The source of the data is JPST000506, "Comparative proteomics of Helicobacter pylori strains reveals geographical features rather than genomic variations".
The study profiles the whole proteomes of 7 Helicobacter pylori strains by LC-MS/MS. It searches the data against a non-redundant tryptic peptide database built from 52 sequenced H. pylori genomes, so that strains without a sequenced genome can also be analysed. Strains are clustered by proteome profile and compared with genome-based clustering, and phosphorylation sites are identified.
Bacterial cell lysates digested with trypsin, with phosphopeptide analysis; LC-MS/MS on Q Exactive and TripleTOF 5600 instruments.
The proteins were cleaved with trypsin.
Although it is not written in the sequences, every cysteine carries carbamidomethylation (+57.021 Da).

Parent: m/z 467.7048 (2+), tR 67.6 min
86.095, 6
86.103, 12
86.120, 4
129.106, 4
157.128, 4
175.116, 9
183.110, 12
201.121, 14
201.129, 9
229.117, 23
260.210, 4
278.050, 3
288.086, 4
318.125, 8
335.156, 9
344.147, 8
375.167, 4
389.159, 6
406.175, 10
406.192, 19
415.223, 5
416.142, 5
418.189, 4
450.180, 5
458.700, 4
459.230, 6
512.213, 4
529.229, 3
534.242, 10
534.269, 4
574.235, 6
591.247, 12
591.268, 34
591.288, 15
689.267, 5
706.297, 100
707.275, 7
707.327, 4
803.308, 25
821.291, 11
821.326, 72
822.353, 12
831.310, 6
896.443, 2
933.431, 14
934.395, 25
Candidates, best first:
* LDDGQACR - very strong
Mods: only the fixed ones | Chemical formula: C35H59N13O15S | Monoisotopic mass: 933.3974 Da | Precursor mass error: -2.5 ppm | Taxon: Helicobacter pylori | Observed mass: 933.395 Da | Residues whose order the peaks leave open: A6-C7
Fragment assignments:
86.095 Imm-L/I
175.116 y1+
201.121 a2+
229.117 b2+
288.086 int. DDG
318.125 y2-NH3+
344.147 b3+
389.159 y3-NH3+
406.192 y3+
416.142 int. DDGQ
458.700 precursor-H2O++
529.229 b5+
534.242 y4+
574.235 y5-NH3+
591.268 y5+
689.267 y6-NH3+
706.297 y6+
803.308 y7-H2O+
821.326 y7+